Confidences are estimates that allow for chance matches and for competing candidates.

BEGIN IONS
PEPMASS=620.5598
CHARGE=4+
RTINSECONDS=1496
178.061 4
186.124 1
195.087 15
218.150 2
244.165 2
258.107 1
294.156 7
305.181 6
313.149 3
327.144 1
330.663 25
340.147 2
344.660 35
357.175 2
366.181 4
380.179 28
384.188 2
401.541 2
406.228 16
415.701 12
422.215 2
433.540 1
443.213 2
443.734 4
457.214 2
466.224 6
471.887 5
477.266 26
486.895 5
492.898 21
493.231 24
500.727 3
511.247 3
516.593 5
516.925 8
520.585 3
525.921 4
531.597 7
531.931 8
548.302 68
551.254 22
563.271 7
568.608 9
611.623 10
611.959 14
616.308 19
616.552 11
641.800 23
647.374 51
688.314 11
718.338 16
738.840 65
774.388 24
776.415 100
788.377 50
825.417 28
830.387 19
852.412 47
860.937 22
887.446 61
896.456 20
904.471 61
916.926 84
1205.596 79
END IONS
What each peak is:
m/z 218.15: y2 +AK
m/z 305.18: y3 +S
m/z 406.23: y4 +T
m/z 477.27: y5 +A
m/z 548.30: y6 +A
m/z 647.37: y7 +V
m/z 776.42: y8 +E
m/z 904.47: y9 +Q
m/z 1205.60: y12 +SDV
m/z 825.42: y16++
m/z 860.94: y17++ +A
m/z 896.46: y18++ +A
m/z 195.09: b2 +GH
m/z 294.16: b3 +V
m/z 422.22: b4 +Q
m/z 551.25: b5 +E
m/z 688.31: b6 +H
m/z 344.66: b6++
m/z 380.18: b7++ +A
m/z 830.39: b8 +A
m/z 415.70: b8++
m/z 466.22: b9++ +T
m/z 738.84: b14++
m/z 492.90: b14+++
m/z 788.38: b15++ +V
m/z 525.92: b15+++
m/z 852.41: b16++ +Q
m/z 568.61: b16+++
m/z 916.93: b17++ +E
m/z 611.62: b17+++
m/z 887.45: y9-NH3
m/z 443.73: y9-H2O++
m/z 457.21: b9-H2O++
m/z 500.73: b10-H2O++
m/z 616.31: precursor-NH3++++
m/z 258.11: internal QE
m/z 357.18: internal VQE
m/z 493.23: b14+++ 13C
m/z 611.96: b17+++ 13C
Peptide: GHVQEHAATSAK(cam)SDVQEVAATSAK
How sure: 70%

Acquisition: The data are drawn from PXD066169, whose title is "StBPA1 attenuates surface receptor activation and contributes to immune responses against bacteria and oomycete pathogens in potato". Origin (species): Solanum tuberosum. Experimental condition: material: recombinant protein (GST-StBPA) in vitro kinase reaction; treatment: MBP-StBAK1 kinase domain. Peptides were produced with trypsin as the protease. Spectrometer: Q Exactive.